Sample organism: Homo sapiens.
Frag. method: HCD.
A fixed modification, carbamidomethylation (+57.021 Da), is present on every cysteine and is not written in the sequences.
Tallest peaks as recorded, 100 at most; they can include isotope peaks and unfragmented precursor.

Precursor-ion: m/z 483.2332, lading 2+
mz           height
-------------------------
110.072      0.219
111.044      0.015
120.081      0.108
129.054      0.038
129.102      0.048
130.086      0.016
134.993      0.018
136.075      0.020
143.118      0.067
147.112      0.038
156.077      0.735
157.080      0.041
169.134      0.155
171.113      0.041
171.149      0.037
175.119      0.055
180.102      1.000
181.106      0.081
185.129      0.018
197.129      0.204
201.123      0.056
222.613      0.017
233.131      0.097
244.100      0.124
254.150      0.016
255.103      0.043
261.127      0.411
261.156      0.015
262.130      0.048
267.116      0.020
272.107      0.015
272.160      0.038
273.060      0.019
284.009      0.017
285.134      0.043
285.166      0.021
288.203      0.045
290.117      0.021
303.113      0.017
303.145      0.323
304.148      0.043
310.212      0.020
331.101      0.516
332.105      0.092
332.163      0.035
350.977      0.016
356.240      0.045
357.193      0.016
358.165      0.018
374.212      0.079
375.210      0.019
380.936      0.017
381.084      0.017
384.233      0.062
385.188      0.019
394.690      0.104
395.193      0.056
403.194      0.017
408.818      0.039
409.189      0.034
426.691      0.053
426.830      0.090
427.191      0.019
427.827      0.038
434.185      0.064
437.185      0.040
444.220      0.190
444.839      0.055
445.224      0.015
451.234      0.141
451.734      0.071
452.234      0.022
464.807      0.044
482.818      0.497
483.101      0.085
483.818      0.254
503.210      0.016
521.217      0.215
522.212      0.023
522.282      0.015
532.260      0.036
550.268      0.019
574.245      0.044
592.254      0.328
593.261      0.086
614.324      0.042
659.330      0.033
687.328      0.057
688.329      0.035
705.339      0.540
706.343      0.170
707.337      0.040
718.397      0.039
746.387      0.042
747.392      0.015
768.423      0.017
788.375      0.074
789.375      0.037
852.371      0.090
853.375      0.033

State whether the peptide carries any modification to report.
Yes, specifically oxidation on M2.

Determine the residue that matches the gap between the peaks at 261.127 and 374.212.
Delta = 113.085; match: leucine or isoleucine (L/I) (residue mass 113.084).

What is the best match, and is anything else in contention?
{"LM(ox)LASMFH": "confident, 99%"}

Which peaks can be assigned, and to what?
y1 at 156.077 | y2 at 303.145 | y3 at 434.185 | y4 at 521.217 | y5 at 592.254 | y6 at 705.339 | y7 at 852.371 | y7++ at 426.691 | b2 at 261.127 | b3 at 374.212 | y2-H2O at 285.134 | y4-H2O at 503.210 | y5-H2O at 574.245 | y6-H2O at 687.328 | y7-CH4SO at 788.375 | y7-CH4SO++ at 394.690 | b2-CH4SO at 197.129 | b3-CH4SO at 310.212 | b7-CH4SO at 746.387 | a2 at 233.131 | precursor-CH4SO++ at 451.234 | internal LA at 185.129 | internal LAS-H2O at 254.150 | internal ASM-H2O at 272.107 | internal LAS at 272.160 | internal ASM at 290.117 | internal M(ox)LA at 332.163 | internal ASMF at 437.185 | Imm-H at 110.072 | Imm-F at 120.081 | y1 iso1 at 157.080 | b2 iso1 at 262.130 | y2 iso1 at 304.148 | y7-CH4SO++ iso1 at 395.193 | y7++ iso1 at 427.191 | precursor-CH4SO++ iso1 at 451.734 | precursor-CH4SO++ iso2 at 452.234 | y5 iso1 at 593.261 | y6-H2O iso1 at 688.329 | y6 iso1 at 706.343 | b7-CH4SO iso1 at 747.392 | y7-CH4SO iso1 at 789.375 | y7 iso1 at 853.375

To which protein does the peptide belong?
Trafficking protein particle complex subunit 4 (TRAPPC4, Q9Y296), residues 109 to 116.